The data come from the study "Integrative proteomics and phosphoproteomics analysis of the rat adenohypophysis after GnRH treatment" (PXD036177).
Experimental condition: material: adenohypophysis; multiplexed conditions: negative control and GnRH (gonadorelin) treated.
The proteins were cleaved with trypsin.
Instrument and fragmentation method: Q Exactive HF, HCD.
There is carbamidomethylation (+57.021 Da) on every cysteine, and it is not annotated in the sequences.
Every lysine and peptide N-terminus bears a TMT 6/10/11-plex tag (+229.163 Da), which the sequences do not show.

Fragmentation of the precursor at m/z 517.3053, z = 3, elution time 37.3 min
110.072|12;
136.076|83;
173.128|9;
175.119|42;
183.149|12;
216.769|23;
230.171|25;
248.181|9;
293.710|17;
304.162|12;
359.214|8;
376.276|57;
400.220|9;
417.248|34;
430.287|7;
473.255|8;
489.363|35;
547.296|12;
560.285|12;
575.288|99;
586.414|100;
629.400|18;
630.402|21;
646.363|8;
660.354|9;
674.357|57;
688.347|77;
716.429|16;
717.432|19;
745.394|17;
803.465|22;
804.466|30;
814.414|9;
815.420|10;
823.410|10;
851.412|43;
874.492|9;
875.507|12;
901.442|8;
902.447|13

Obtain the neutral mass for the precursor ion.
Result 1548.894 Da; calc: (m/z − 1.00728) × 3.

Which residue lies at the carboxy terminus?
That is lysine (K).

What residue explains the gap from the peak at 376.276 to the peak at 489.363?
For a gap of 113.087, the match is leucine or isoleucine (L/I), with residue mass 113.084.

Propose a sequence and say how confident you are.
ENSQYLPIK
Probability correct: 99%
Also possible: none

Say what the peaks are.
136.076: immonium Y, 230.171: whole tag, 293.710: y3²⁺, 359.214: b1, 376.276: y1, 473.255: b2, 489.363: y2, 560.285: b3, 586.414: y3, 660.354: a4, 688.347: b4, 823.410: a5, 851.412: b5

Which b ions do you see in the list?
b1, b2, b3, b4 and b5.

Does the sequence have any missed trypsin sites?
Zero.